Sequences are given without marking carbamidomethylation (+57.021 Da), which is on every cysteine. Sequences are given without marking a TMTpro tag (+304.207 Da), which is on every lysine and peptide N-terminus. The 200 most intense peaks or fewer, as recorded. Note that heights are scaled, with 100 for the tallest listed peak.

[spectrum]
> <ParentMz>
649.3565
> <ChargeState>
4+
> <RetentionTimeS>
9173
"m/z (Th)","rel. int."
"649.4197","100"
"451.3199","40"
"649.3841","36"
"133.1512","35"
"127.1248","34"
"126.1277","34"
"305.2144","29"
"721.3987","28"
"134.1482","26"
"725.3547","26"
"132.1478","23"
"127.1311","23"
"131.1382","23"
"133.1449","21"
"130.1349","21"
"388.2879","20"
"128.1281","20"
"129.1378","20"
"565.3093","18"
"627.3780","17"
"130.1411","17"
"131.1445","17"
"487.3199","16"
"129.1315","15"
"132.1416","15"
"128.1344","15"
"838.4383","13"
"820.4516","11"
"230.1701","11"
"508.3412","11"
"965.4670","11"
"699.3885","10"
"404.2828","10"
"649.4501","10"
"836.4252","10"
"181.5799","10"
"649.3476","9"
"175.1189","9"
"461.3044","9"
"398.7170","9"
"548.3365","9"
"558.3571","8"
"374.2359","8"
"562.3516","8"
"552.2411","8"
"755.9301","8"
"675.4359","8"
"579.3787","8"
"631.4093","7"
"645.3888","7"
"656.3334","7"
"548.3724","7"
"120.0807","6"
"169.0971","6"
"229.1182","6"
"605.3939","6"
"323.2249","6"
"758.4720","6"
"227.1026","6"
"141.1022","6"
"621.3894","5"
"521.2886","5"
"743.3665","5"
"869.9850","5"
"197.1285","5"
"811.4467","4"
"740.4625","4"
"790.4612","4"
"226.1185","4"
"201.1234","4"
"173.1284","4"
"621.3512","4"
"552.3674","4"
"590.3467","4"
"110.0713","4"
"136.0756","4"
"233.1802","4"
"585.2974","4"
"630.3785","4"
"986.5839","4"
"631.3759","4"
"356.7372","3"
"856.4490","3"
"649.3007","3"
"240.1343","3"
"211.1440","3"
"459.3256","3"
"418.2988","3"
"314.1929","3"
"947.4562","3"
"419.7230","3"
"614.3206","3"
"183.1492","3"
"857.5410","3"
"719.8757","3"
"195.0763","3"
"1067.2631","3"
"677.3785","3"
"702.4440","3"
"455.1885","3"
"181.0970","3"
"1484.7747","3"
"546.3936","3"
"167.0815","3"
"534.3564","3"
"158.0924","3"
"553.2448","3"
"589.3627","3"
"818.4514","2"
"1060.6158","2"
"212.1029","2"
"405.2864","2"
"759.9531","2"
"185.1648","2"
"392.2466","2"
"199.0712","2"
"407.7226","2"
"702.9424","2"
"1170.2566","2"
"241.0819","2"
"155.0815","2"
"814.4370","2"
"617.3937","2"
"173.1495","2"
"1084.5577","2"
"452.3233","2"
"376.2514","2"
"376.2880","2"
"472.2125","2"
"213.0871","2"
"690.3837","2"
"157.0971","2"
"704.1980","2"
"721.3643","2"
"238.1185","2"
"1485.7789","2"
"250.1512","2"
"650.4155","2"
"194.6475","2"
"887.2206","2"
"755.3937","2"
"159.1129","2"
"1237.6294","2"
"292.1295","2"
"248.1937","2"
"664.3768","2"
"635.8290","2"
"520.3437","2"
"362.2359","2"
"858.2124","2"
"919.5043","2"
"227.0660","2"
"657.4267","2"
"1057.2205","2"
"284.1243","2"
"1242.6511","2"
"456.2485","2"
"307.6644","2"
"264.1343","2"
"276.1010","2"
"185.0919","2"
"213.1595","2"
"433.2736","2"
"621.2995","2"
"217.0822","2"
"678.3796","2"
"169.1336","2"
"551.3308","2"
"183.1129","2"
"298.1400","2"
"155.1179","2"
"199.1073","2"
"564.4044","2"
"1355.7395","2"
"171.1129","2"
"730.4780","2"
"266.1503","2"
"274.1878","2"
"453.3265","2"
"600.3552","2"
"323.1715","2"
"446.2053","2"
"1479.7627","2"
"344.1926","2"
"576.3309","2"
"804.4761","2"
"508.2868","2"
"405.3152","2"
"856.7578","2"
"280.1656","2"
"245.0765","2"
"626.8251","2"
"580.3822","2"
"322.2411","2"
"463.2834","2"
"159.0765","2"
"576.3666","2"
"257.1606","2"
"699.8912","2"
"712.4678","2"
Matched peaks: 175.1189 y1 +R; 274.1878 y2 +V; 508.2868 y4 +FS; 565.3093 y5 +G; 664.3768 y6 +V; 721.3987 y7 +G; 836.4252 y8 +D; 965.4670 y9 +E; 699.3885 y10++ +K; 755.9301 y11++ +I; 820.4516 y12++ +E; 869.9850 y13++ +V; 472.2125 b1 +S[Phospho]; 585.2974 b2 +L; 656.3334 b3 +A; 743.3665 b4 +S; 856.4490 b5 +L; 1084.5577 b7 +VE; 158.0924 y1-NH3; 257.1606 y2-NH3; 344.1926 y3-NH3; 947.4562 y9-H2O; 690.3837 y10-H2O++; 811.4467 y12-H2O++; 487.3199 b2-H3PO4; 558.3571 b3-H3PO4; 645.3888 b4-H3PO4; 725.3547 b4-H2O; 758.4720 b5-H3PO4; 838.4383 b5-H2O; 857.5410 b6-H3PO4; 986.5839 b7-H3PO4; 292.1295 int. GFS; 657.4267 int. EIK-H2O; 675.4359 int. EIK; 677.3785 int. KED; 790.4612 int. IKED; 804.4761 int. EIKE; 120.0807 Imm-F; 305.2144 tag ion; 126.1277 reporter; 127.1248 reporter; 127.1311 reporter; 128.1281 reporter; 128.1344 reporter; 129.1315 reporter; 129.1378 reporter; 130.1349 reporter; 130.1411 reporter; 131.1382 reporter; 131.1445 reporter; 132.1416 reporter; 132.1478 reporter; 133.1449 reporter; 133.1512 reporter; 134.1482 reporter; 678.3796 int. KED isotope; 699.8912 y10++ isotope
Assignment: S[Phospho]LASLVEIKEDGVGFSVR
Probability: 99%
Other candidates: n/a
Mods: phosphorylation on S1 | Formula: C100[13C]14H191N24[15N]4O37P | Calculated monoisotopic mass: 2593.4014 Da | Taxon: Homo sapiens | Order taken from the database: F15-S16

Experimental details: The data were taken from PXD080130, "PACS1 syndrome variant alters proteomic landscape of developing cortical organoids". The sample under study is from Homo sapiens. Sample details: material: cortical organoids. The sample was digested using trypsin. Peptides were fragmented with HCD and the spectra were recorded on Orbitrap Fusion Lumos.